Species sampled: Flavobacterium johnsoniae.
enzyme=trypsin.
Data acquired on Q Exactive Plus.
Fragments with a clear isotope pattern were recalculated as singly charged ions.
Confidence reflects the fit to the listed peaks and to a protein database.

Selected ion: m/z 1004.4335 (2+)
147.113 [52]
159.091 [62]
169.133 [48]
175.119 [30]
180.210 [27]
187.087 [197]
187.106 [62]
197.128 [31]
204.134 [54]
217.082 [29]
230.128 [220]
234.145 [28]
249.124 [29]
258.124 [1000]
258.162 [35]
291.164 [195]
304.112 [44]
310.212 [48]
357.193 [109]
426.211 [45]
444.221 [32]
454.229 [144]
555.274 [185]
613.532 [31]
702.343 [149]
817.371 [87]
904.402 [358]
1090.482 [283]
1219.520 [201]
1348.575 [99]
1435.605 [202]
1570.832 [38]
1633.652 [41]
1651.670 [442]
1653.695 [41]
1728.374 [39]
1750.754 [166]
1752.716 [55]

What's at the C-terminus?
K = lysine.

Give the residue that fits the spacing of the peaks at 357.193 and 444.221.
The spacing comes out at 87.028. That corresponds to serine (S), residue mass 87.032.

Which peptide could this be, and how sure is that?
AWVSESEEWSDFTYSGK, probability 0.99

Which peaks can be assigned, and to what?
b2 at 258.124, y14 at 1651.670, y8 at 904.402, y9 at 1090.482, a2 at 230.128, y12 at 1435.605, y10 at 1219.520, y3 at 291.164, y5 at 555.274, y15 at 1750.754, y6 at 702.343, y4 at 454.229, b3 at 357.193, y11 at 1348.575, y7 at 817.371, y2-NH3 at 187.106, imm(W) at 159.091, y2 at 204.134, y1 at 147.113, b4-H2O at 426.211, int SES at 304.112, y14-H2O at 1633.652, b4 at 444.221, int SE at 217.082, int FT at 249.124

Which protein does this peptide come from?
DUF4251 domain-containing protein (SAMN05444388_101621, A0A1M5GYG9), residues 29 to 45.